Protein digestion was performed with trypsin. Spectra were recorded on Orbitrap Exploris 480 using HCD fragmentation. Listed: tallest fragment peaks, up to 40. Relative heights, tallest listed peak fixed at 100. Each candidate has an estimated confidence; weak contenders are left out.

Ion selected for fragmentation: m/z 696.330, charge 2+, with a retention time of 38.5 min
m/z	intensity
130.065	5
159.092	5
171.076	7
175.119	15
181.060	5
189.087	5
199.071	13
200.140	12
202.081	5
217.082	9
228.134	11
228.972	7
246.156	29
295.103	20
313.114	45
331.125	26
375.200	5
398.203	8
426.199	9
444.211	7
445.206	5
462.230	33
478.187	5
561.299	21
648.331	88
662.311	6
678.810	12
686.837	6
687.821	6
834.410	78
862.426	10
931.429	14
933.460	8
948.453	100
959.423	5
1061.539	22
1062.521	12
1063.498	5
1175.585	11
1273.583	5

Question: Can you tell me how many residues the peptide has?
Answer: It has 12 residues.

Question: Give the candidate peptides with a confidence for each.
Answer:
  ESNLNWSVSEAR [firm]

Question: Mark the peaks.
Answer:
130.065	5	unassigned
159.092	5	immonium W
171.076	7	unassigned
175.119	15	y1
181.060	5	unassigned
189.087	5	a2
199.071	13	b2-18
200.140	12	int NL-28
202.081	5	int SN
217.082	9	b2
228.134	11	int NL
228.972	7	unassigned
246.156	29	y2
295.103	20	unassigned
313.114	45	b3-18
331.125	26	b3
375.200	5	y3
398.203	8	unassigned
426.199	9	b4-18
444.211	7	b4
445.206	5	y4-17
462.230	33	y4
478.187	5	unassigned
561.299	21	y5
648.331	88	y6
662.311	6	unassigned
678.810	12	unassigned
686.837	6	unassigned
687.821	6	prec-17^2+
834.410	78	y7
862.426	10	unassigned
931.429	14	y8-17
933.460	8	unassigned
948.453	100	y8
959.423	5	unassigned
1061.539	22	y9
1062.521	12	unassigned
1063.498	5	unassigned
1175.585	11	y10
1273.583	5	unassigned

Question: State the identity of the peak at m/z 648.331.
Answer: The annotation at m/z 648.331 is y6, which stands for the last 6 residues (SVSEAR), charge 1+.

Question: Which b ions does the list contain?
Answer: b2, b3 and b4.

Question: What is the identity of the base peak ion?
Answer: At m/z 948.453: y8, corresponding to the last 8 residues (NWSVSEAR), charge 1+.

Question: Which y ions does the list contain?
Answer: y1, y2, y3, y4, y5, y6, y7, y8, y9 and y10.